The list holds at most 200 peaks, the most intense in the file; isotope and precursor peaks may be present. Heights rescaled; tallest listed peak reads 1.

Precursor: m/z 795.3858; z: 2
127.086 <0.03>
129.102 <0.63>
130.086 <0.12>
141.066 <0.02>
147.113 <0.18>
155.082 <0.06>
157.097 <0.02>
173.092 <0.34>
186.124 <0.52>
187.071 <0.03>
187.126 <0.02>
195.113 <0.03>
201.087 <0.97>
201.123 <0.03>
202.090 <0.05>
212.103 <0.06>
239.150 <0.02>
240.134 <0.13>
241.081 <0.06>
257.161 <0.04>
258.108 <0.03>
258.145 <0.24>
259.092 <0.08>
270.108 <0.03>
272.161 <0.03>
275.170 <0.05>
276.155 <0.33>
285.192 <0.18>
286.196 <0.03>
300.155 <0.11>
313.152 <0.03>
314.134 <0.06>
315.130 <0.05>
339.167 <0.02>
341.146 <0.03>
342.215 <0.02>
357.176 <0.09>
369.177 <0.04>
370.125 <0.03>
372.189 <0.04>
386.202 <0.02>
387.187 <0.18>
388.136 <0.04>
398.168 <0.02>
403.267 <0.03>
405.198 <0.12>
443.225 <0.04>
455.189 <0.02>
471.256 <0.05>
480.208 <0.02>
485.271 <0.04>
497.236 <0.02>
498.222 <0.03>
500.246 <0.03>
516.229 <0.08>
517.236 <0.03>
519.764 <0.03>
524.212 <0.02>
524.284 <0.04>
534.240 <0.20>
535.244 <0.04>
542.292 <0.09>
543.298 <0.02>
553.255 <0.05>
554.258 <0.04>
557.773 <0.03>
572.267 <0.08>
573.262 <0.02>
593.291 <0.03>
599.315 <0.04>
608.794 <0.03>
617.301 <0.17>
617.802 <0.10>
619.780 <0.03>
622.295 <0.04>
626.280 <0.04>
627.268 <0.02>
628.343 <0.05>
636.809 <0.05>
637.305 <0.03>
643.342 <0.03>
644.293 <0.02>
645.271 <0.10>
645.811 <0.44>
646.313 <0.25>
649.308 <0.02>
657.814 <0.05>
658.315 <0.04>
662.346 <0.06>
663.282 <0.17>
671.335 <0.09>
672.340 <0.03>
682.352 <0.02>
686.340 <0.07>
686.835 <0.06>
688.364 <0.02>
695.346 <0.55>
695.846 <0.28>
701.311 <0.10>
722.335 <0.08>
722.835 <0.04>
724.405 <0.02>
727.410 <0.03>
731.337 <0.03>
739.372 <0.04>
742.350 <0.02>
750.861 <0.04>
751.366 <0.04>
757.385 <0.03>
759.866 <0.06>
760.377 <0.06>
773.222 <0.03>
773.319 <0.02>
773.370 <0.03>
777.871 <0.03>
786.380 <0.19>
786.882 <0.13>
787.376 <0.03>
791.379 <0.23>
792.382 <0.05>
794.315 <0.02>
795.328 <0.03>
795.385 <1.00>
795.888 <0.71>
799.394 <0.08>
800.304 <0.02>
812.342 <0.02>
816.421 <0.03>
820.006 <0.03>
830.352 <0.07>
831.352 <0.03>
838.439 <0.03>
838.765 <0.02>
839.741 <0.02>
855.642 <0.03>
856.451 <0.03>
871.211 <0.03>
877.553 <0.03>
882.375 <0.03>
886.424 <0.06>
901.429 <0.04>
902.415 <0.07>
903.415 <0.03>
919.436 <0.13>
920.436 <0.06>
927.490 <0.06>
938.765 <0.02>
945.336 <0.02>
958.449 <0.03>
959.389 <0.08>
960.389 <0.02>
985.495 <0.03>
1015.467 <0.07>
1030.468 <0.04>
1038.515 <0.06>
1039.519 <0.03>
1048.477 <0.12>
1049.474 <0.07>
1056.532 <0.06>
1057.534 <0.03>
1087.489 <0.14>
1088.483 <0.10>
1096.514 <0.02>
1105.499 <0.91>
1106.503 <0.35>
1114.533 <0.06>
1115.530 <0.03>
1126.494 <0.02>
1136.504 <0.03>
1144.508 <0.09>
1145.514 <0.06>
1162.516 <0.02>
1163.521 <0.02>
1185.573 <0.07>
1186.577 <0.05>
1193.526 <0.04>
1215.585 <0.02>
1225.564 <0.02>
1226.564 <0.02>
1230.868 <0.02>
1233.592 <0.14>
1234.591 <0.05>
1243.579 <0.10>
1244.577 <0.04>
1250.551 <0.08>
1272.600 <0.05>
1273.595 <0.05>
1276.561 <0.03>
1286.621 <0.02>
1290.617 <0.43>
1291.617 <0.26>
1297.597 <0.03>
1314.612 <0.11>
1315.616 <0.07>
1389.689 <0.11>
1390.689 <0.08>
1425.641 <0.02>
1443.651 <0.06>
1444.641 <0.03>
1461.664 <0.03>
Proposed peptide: AEVGKGEQKEEEEK, probability 99%
Elemental formula: C65H108N18O28 | Theoretical neutral mass: 1588.7580 Da | Precursor error: -0.6 ppm | Bond coverage: 13 of 13 | From protein: Neurofilament medium polypeptide (NEFM, P07197) | Species: Homo sapiens | Precursor neutral mass: 1588.757 Da
Peak labels:
y1-H2O: 129.10
y1-NH3: 130.09
y1: 147.11
int(VG): 157.10
a2: 173.09
int(GK): 186.12
int(GE): 187.07
int(GK) 13C: 187.13
b2: 201.09
b2 13C: 202.09
int(EE-H2O): 241.08
int(QK): 257.16
int(EQ): 258.11
y2-H2O: 258.15
int(EE): 259.09
a3: 272.16
y2: 276.16
int(VGK): 285.19
int(VGK) 13C: 286.20
b3: 300.16
int(GEQ): 315.13
b4-H2O: 339.17
int(VGKG): 342.22
b4: 357.18
int(EEE-H2O): 370.13
int(GKGE): 372.19
int(EQK): 386.20
y3-H2O: 387.19
int(EEE): 388.14
y3: 405.20
int(KGEQ): 443.23
b5: 485.27
y4-H2O: 516.23
y4-H2O 13C: 517.24
b10-H2O++: 519.76
b6-H2O: 524.28
y4: 534.24
y4 13C: 535.24
b6: 542.29
b6 13C: 543.30
y9++: 553.26
b11++: 593.29
y10++: 617.30
y10++ 13C: 617.80
y11-H2O++: 636.81
y11-H2O++ 13C: 637.31
a7: 643.34
y5-H2O: 645.27
y11++: 645.81
y11++ 13C: 646.31
b12++: 657.81
b12++ 13C: 658.32
y5: 663.28
b7: 671.34
b7 13C: 672.34
y12-H2O++: 686.34
y12++: 695.35
y12++ 13C: 695.85
b13++: 722.34
b13++ 13C: 722.84
y13-H2O++: 750.86
y13-H2O++ 13C: 751.37
y13++: 759.87
y6-H2O: 773.37
precursor-H2O++: 786.38
precursor-H2O++ 13C: 786.88
y6: 791.38
y6 13C: 792.38
precursor++: 795.39
precursor++ 13C: 795.89
b8: 799.39
y7-H2O: 901.43
y7-NH3: 902.42
y7-NH3 13C: 903.42
y7: 919.44
y7 13C: 920.44
b9: 927.49
y8-H2O: 1030.47
b10-H2O: 1038.52
b10-H2O 13C: 1039.52
y8: 1048.48
y8 13C: 1049.47
b10: 1056.53
b10 13C: 1057.53
y9-H2O: 1087.49
y9-H2O 13C: 1088.48
y9: 1105.50
y9 13C: 1106.50
b11: 1185.57
b11 13C: 1186.58
y10-H2O: 1215.59
y10: 1233.59
y10 13C: 1234.59
y11-H2O: 1272.60
y11-NH3: 1273.60
a12: 1286.62
y11: 1290.62
y11 13C: 1291.62
b12-NH3: 1297.60
b12: 1314.61
b12 13C: 1315.62
y12: 1389.69
y12 13C: 1390.69
b13-H2O: 1425.64
b13: 1443.65

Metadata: Species: Homo sapiens. Sample conditions: clinical group: histologically normal; time: adult; material: spinal cord; extract: SDS-PAGE gel protein fractionation; method: gel fractionation, LTQ Orbitrap Elite; fraction: 06. enzyme=trypsin. Fragment ions were generated by HCD.